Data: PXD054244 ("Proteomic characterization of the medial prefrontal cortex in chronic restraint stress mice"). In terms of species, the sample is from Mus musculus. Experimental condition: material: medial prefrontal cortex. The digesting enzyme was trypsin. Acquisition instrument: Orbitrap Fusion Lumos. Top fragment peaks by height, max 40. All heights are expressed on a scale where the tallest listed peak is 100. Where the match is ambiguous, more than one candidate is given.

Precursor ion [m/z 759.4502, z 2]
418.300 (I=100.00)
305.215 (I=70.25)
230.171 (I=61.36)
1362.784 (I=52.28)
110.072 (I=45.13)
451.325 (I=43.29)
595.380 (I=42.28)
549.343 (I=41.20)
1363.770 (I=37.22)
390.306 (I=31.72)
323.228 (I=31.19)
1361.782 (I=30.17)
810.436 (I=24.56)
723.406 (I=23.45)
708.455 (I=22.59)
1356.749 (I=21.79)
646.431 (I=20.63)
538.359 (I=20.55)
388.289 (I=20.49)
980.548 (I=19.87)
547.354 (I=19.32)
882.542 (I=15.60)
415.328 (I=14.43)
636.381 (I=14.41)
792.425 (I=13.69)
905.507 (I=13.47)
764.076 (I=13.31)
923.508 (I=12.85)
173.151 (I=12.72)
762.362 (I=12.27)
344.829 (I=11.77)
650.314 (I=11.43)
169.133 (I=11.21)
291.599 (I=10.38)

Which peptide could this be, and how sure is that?
(tmtpro)-LMSSSLGSK(tmtpro) (confidence 99%)

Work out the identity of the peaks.
451.325 y1; 538.359 y2; 595.380 y3; 708.455 y4; 882.542 y6; 418.300 b1; 549.343 b2; 636.381 b3; 723.406 b4; 810.436 b5; 923.508 b6; 980.548 b7; 792.425 b5-H2O; 905.507 b6-H2O; 390.306 a1; 305.215 whole tag

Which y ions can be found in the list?
y1, y2, y3, y4 and y6.

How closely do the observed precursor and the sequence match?
Using the theoretical m/z of 759.4463, one obtains an error of +5.2 ppm.

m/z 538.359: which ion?
m/z 538.359 is identified as y2, representing the last 2 residues (SK), charge 1+.

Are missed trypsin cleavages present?
None were missed.